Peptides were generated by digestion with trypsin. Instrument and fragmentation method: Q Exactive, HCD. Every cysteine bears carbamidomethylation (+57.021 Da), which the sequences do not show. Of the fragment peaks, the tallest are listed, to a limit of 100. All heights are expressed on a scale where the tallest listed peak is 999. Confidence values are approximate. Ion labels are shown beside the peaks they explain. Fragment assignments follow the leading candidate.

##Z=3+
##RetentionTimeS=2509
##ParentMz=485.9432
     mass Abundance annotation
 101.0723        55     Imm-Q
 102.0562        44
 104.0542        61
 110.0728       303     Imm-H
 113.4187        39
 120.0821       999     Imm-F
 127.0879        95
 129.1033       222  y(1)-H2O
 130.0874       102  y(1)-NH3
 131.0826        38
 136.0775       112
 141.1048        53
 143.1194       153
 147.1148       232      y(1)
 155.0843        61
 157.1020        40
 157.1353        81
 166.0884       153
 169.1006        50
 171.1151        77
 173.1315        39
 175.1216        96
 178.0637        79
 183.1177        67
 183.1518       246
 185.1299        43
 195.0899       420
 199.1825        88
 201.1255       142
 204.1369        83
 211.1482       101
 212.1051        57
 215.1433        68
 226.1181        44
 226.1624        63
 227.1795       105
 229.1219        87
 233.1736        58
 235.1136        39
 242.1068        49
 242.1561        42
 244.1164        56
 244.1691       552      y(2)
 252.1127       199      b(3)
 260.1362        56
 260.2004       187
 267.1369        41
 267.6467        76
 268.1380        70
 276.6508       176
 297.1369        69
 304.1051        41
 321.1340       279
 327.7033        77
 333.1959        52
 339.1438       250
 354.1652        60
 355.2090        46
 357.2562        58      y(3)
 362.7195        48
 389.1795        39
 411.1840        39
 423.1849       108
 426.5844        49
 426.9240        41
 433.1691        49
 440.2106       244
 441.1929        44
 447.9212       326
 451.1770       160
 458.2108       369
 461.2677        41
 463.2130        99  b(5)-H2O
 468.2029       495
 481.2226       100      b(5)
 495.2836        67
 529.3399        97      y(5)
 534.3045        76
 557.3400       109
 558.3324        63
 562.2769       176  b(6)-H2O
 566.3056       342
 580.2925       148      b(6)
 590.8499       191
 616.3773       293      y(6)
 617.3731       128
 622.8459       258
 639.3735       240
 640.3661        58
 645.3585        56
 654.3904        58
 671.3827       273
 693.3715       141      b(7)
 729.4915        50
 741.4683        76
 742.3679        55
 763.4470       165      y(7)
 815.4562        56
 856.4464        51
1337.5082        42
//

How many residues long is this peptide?
It has 14 residues.

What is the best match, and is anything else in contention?
GGHQTVLFSATLPK
Assignment confidence: 98%

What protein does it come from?
ATP-dependent RNA helicase DDX54 (DDX54, Q8TDD1), residues 270 to 283.